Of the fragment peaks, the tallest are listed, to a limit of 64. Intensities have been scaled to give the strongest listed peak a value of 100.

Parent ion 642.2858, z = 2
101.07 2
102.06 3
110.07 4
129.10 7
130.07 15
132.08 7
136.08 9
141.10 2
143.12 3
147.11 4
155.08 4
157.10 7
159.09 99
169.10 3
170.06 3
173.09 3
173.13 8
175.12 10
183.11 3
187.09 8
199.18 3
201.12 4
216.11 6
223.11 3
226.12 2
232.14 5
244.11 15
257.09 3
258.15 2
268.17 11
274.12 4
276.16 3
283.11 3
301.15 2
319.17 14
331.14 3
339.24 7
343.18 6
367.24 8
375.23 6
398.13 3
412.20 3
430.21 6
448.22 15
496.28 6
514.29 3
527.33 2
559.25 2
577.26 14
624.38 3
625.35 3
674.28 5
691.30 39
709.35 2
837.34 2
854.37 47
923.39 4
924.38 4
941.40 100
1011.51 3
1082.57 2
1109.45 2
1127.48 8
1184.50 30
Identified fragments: immonium E (102.06), a(2) (129.10), immonium Y (136.08), b(2) (157.10), immonium W (159.09), y(1) (175.12), internal GW-CO (216.11), y(2) (232.14), internal GW (244.11), internal WS (274.12), y(3) (319.17), internal GWS (331.14), b(3) (343.18), b(4)-H2O (412.20), b(4) (430.21), y(4) (448.22), y(5)-H2O (559.25), y(5) (577.26), y(6)-NH3 (674.28), y(6) (691.30), y(7)-NH3 (837.34), y(7) (854.37), y(8)-H2O (923.39), y(8)-NH3 (924.38), y(8) (941.40), b(10) (1109.45), y(9) (1127.48), y(10) (1184.50)
Candidate peptides:
#1 VGWSYNEESGR (confidence 0.99)
Formula: C55H78N16O20
Share of listed intensity explained: 75%
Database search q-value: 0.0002
Source protein: Flavin-dependent thymidylate synthase (thyX, A0ABY3YYY9)
Protein positions: 119-129
Species: Streptomyces rimosus
Measured neutral mass: 1282.557 Da
Stretches of unproven order: none

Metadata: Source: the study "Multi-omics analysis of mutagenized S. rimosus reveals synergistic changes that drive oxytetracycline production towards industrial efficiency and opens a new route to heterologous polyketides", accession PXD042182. Sample source (organism): Streptomyces rimosus subsp. rimosus. Sample details: material: cells. Digestion enzyme: trypsin. Which instrument? Q Exactive HF. The peak lists were processed by MaxQuant, which moves fragments of known charge to their 1+ m/z.